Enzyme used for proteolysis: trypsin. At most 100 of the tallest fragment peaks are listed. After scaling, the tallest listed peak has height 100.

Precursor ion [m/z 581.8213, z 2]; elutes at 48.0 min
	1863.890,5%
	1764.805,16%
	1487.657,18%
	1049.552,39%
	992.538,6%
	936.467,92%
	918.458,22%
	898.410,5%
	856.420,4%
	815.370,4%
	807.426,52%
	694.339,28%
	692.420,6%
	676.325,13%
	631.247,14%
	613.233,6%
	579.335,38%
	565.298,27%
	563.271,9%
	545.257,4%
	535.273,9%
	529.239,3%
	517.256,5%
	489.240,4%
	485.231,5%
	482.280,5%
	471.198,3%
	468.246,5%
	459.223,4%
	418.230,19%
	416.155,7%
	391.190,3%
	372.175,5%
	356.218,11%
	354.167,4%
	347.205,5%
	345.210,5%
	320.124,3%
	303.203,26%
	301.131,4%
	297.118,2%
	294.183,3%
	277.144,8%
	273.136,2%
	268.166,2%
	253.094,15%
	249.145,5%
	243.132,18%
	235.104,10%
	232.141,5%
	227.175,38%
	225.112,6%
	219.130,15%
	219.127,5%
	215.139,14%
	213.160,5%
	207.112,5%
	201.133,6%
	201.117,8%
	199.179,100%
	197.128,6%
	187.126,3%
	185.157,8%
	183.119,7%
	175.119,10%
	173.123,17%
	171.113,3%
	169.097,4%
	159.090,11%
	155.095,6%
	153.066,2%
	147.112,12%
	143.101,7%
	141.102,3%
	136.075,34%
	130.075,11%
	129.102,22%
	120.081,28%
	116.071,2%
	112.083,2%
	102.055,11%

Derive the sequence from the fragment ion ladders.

The precursor appears at m/z 581.8213 with charge 2+; its neutral mass is 1161.628 Da.

y ladder, read from the C-terminal end, beginning with water plus a proton (19.018):
y1 147.112: +128.094 = K
y ion 303.203: +156.091 = a gap that may be R, or G + V (this step gives no order)
y ion 418.230: +115.027 = D
y ion 565.298: +147.068 = F
y ion 694.339: +129.041 = E
y ion 807.426: +113.087 = L/I
y ion 936.467: +129.041 = E
y ion 1049.552: +113.085 = L/I
The last y ion falls 113.08 short of MH+, which corresponds to L/I

Beginning at a proton (1.007), read the b ions from the N-terminus:
b2 227.175: +226.168 = a gap consistent with L/I + L/I
b3 356.218: +129.043 = E

These steps get as far as LLELEFD[gap 156.091]K, leaving the gaps open. Leu and Ile weigh the same, so both are written L.

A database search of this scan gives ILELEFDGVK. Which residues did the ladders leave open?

- GV: calculated 156.090, observed 156.091
Total: 1161.628 Da calculated, 1161.628 Da from the precursor.

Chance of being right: 99%
Peak labels: 147.112 = y1 +K; 303.203 = y3 +GV; 418.230 = y4 +D; 565.298 = y5 +F; 694.339 = y6 +E; 807.426 = y7 +L; 936.467 = y8 +E; 1049.552 = y9 +L; 227.175 = b2 +IL; 356.218 = b3 +E; 129.102 = y1-H2O; 676.325 = y6-H2O; 918.458 = y8-H2O; 199.179 = a2; 215.139 = internal-LE-CO; 243.132 = internal-LE; 320.124 = internal-FDG; 354.167 = internal-ELE-H2O; 372.175 = internal-ELE; 102.055 = Imm-E; 120.081 = Imm-F